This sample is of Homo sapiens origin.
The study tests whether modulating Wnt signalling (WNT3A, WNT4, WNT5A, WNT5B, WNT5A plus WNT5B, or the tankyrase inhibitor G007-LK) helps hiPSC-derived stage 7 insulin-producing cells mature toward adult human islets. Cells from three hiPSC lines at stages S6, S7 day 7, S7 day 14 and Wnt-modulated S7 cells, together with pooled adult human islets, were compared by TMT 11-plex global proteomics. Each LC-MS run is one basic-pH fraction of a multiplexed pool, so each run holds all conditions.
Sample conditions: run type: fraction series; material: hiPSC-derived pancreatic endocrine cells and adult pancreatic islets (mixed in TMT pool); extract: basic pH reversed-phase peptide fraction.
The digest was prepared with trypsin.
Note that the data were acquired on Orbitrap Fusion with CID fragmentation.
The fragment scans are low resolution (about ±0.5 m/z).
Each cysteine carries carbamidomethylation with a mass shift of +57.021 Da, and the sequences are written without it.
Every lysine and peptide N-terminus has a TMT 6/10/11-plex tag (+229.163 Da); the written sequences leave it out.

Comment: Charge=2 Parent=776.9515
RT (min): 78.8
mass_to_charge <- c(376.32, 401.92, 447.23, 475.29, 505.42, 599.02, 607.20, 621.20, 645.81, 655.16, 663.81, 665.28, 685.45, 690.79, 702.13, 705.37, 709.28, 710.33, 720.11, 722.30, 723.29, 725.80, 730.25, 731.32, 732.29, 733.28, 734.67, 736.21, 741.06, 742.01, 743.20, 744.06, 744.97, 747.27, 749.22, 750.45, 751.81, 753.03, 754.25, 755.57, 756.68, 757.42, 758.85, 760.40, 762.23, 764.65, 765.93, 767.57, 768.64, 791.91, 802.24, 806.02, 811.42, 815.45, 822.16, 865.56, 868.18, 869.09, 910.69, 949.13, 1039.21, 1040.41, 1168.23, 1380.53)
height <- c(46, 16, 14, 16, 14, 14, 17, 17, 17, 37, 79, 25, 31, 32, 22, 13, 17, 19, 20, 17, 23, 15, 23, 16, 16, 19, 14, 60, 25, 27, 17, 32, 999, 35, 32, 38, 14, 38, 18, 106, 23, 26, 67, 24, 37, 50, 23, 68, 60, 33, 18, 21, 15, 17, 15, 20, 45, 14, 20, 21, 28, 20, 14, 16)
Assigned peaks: 376.32: y1 +K; 764.65: y4 +M[+15.9949]LQ
Interpretation: NLGFQM[+15.9949]LQK
Assignment confidence: 60%
Neutral mass: 1551.888 Da